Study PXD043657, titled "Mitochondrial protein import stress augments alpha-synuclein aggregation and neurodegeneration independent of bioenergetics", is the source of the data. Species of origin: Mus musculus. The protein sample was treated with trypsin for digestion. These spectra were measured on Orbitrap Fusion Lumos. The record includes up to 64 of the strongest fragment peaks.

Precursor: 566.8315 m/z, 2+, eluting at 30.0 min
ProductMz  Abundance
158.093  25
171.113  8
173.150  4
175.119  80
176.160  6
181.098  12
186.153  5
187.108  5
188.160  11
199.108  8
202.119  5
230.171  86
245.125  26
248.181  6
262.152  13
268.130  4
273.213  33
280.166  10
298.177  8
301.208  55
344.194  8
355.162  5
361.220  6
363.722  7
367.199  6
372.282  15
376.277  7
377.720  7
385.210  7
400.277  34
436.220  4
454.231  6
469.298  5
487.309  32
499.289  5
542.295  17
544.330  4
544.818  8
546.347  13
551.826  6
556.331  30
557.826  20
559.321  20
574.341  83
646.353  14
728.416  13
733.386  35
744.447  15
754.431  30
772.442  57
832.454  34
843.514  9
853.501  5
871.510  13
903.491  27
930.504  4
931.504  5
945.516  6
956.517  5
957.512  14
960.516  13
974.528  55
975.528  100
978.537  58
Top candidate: [TMT6plex]-AVSSPTVSR (confidence 0.99)
PTMs: a TMT 6/10/11-plex tag on the N-terminus | Formula: C45[13C]4H86N13[15N]O16 | Monoisotopic mass: 1131.6451 Da | Cleavages seen: 7 of 8 | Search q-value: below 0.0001 | Protein's organism: Mus musculus | Residues whose order the peaks leave open: P5-T6
Fragment matches:
158.093  y1-NH3+
171.113  int PT-CO
175.119  y1+
181.098  int PT-H2O
187.108  int VS
199.108  int PT
230.171  tag ion
245.125  y2-NH3+
262.152  y2+
273.213  a1+
280.166  y5++
298.177  int PTV
301.208  b1+
344.194  y3-NH3+
361.220  y3+
367.199  y7++
372.282  a2+
385.210  int SPTV
400.277  b2+
469.298  b3-H2O+
487.309  b3+
542.295  y5-NH3+
546.347  a4+
556.331  b4-H2O+
557.826  parent-H2O++
559.321  y5+
574.341  b4+
646.353  y6+
733.386  y7+
744.447  a6+
754.431  b6-H2O+
772.442  b6+
832.454  y8+
843.514  a7+
853.501  b7-H2O+
871.510  b7+